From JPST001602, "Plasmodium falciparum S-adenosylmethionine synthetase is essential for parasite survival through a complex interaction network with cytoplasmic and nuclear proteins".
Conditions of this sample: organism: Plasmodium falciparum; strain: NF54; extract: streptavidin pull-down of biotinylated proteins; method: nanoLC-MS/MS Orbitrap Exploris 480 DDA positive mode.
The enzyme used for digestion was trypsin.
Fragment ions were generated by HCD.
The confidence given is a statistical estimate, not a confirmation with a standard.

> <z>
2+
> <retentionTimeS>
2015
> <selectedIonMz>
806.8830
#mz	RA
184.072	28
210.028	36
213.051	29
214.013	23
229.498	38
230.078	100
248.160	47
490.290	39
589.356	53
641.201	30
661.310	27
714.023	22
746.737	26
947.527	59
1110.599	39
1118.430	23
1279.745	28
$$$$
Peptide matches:
* NDDGTYNMIVEITK (prob. 90%)
Theoretical neutral mass: 1611.7450 Da | Mass error: +4.0 ppm | Matched intensity: 57% | Backbone bonds with an ion: 6 of 13 | Precursor neutral mass: 1611.751 Da
Assigned peaks: b2 (230.078) | y8 (947.527) | y5 (589.356) | y2 (248.160) | y4 (490.290) | y9 (1110.599) | b2-NH3 (213.051)